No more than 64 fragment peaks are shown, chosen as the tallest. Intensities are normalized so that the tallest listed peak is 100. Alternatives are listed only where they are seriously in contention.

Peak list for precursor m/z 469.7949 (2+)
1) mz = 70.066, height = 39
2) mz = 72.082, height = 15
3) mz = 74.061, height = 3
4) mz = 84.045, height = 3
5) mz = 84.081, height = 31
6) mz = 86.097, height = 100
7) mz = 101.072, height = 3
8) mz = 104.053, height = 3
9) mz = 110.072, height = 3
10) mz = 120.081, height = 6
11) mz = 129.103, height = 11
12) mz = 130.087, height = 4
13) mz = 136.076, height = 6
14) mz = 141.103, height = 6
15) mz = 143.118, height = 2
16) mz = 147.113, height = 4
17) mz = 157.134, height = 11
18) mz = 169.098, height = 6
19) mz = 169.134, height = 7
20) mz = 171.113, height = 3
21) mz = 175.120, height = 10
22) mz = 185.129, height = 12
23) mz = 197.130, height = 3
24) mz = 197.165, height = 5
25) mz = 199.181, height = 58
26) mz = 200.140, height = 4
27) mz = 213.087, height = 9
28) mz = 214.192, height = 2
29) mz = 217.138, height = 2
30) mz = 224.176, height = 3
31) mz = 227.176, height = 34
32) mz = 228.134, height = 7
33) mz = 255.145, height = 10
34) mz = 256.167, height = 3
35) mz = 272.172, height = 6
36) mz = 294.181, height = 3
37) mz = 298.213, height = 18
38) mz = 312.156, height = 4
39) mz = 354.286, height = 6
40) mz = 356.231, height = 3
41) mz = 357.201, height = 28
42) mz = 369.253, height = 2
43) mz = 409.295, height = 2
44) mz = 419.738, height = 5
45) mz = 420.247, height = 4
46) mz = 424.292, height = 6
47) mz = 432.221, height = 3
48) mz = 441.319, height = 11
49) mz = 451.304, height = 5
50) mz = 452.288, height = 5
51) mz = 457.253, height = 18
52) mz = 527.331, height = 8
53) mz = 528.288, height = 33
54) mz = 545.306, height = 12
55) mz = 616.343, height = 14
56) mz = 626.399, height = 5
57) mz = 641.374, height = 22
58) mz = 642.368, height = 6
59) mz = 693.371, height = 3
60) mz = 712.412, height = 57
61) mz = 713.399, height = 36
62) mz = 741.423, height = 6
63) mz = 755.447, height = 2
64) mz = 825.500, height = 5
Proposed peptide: LLALAGQPR
Confidence: almost certain
Lower-ranked matches: -
Elemental formula: C42H75N13O11
Monoisotopic mass: 937.5709 Da
Precursor mass error: +4.6 ppm
Matched intensity: 58%
Backbone bonds with an ion: 7 of 8
Precursor neutral mass: 937.575 Da
Order not fixed by the main ion series: G6-Q7
Marked peaks: immonium P at 70.066 | immonium Q-NH3 at 84.045 | immonium L/I at 86.097 | immonium Q at 101.072 | int LA-CO at 157.134 | y1 at 175.120 | int LA at 185.129 | a2 at 199.181 | b2 at 227.176 | y2-NH3 at 255.145 | int ALA at 256.167 | y2 at 272.172 | b3 at 298.213 | int LALA at 369.253 | y4 at 457.253 | y5 at 528.288 | y6 at 641.374 | y7 at 712.412 | y8 at 825.500
Probable second peptide in the scan: ILPALQER, charge 2, m/z 470.29; its peaks: y3 at 432.221 | y4 at 545.306 | y5 at 616.343 | y6 at 713.399

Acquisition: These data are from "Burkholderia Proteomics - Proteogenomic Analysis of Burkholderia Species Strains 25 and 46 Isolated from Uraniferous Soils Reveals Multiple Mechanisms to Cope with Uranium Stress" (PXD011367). Sample from Burkholderia sp. H5.7(2011). The sample: strain: SRS-46; genome: SAMN08567954; material: cells; treatment: untreated (no uranium); dose: 0 µM uranium; time: 1 day; medium: 4 M medium with 0.04% yeast extract. The protein sample was treated with trypsin for digestion. Spectra were acquired on Q Exactive.